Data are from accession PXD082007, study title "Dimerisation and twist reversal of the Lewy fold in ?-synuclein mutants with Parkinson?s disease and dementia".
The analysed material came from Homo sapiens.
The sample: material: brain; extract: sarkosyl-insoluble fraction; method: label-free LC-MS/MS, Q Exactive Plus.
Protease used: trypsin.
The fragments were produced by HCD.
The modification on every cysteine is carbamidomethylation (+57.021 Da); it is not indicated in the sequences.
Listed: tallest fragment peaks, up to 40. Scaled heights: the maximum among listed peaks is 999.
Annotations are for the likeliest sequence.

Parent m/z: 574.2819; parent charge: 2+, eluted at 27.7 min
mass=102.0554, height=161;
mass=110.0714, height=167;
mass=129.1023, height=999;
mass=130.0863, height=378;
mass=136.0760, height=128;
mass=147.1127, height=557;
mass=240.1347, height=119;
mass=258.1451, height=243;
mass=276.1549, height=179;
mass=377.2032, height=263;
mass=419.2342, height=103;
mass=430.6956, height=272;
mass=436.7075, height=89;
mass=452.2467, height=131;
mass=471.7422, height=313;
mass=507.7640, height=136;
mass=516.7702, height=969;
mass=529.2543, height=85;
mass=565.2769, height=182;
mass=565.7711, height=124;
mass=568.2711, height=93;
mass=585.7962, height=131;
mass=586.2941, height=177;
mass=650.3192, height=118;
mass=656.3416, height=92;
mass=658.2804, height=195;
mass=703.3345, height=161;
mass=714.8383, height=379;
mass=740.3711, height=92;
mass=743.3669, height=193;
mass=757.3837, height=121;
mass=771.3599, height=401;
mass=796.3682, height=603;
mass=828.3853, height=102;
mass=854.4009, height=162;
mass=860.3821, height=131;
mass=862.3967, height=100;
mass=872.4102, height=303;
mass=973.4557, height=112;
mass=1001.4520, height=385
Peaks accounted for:
147.11,y1
276.15,y2
377.20,y3
452.25,y8++
516.77,y9++
658.28,b6
771.36,b7
872.41,b8
436.71,b8++
1001.45,b9
129.10,y1-H2O
130.09,y1-NH3
258.15,y2-H2O
507.76,y9-H2O++
854.40,b8-H2O
743.37,a7
973.46,a9
565.28,precursor-H2O++
565.77,precursor-NH3++
102.06,imm(E)
Proposed peptides:
* DEREAGITEK | confident
Modified residues: none | Elemental formula: C46H78N14O20 | Calculated monoisotopic mass: 1146.5517 Da | Mass error: -2.1 ppm | Measured neutral mass: 1146.549 Da | Residues whose order the peaks leave open: R3-G6